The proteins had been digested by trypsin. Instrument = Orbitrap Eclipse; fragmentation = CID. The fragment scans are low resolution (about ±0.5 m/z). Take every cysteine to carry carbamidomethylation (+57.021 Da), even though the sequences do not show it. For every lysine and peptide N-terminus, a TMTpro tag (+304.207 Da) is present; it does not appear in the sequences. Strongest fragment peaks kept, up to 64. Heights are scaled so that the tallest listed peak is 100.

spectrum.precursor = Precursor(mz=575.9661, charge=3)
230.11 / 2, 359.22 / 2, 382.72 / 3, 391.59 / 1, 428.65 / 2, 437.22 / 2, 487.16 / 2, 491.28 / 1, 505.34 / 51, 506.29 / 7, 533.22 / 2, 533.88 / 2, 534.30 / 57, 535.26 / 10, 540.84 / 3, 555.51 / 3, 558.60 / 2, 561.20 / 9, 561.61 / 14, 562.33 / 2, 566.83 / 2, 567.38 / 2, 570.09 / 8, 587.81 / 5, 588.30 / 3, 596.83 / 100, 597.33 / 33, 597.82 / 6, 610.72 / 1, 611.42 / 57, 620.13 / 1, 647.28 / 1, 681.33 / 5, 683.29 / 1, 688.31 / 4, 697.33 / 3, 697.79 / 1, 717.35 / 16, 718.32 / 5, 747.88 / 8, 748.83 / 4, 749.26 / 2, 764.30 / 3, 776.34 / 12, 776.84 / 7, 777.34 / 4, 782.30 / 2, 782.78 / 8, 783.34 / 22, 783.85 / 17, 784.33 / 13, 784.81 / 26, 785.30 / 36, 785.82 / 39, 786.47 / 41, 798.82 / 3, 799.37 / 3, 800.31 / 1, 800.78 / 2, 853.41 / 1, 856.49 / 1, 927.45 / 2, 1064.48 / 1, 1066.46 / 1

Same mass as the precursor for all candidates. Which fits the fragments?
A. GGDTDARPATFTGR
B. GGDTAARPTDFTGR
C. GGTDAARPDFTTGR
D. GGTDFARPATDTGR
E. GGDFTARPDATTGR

Which one? E, GGDFTARPDATTGR. Matched b and y fragment ions: 7 for A, 7 for B, 6 for C, 11 for D and 16 for E.

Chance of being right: 0.99
Peaks accounted for:
y5+ or b7++: 505.34
b3+: 534.30
b3+ 13C: 535.26
precursor-H2O+++: 570.09
y11-H2O++: 587.81
y11++: 596.83
b9++: 611.42
b4+: 681.33
b11++: 697.33
y7+: 717.35
y7+ 13C: 718.32
b12++: 747.88
b5-H2O+: 764.30
b13++: 776.34
b5+: 782.30
y9-NH3+: 927.45